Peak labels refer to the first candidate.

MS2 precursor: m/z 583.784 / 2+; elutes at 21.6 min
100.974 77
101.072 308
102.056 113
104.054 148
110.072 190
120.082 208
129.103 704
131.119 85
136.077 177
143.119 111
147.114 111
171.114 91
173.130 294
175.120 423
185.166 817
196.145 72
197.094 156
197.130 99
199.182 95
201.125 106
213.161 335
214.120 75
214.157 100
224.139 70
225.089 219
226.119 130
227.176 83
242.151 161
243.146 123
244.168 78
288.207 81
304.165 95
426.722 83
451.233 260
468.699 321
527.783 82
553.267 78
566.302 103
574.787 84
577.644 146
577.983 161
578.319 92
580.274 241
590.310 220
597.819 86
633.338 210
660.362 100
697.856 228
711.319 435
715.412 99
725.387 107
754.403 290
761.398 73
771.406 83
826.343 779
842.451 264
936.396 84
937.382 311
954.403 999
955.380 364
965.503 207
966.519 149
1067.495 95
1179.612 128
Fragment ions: 175.12 (y1 +R); 304.17 (y2 +E); 451.23 (y3 +F); 580.27 (y4 +E); 711.32 (y5 +M); 826.34 (y6 +D); 954.40 (y7 +Q); 1067.50 (y8 +L); 213.16 (b2 +VL); 936.40 (y7-H2O); 937.38 (y7-NH3); 468.70 (y7-H2O 2+); 185.17 (a2); 214.16 (internal LQ-CO); 242.15 (internal LQ); 101.07 (imm(Q)); 102.06 (imm(E)); 104.05 (imm(M)); 120.08 (imm(F))
First choice: VLQDMEFER
ID confidence: 99%
Modified residues: none
Formula: C50H79N13O17S
Monoisotopic mass: 1165.5438 Da
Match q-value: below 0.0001
Order not fixed by the main ion series: none

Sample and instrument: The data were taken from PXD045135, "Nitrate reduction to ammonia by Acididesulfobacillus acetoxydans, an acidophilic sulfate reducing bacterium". The biological material was derived from Acididesulfobacillus acetoxydans. Recorded for this sample: strain: DSM 29876; material: cells; medium: anoxic basal medium with glycerol and yeast extract; time: mid-exponential phase; treatment: nitrate as electron acceptor (20 mM nitrate). The digestion used trypsin. Precursors were fragmented using HCD; instrument: Orbitrap Exploris 480.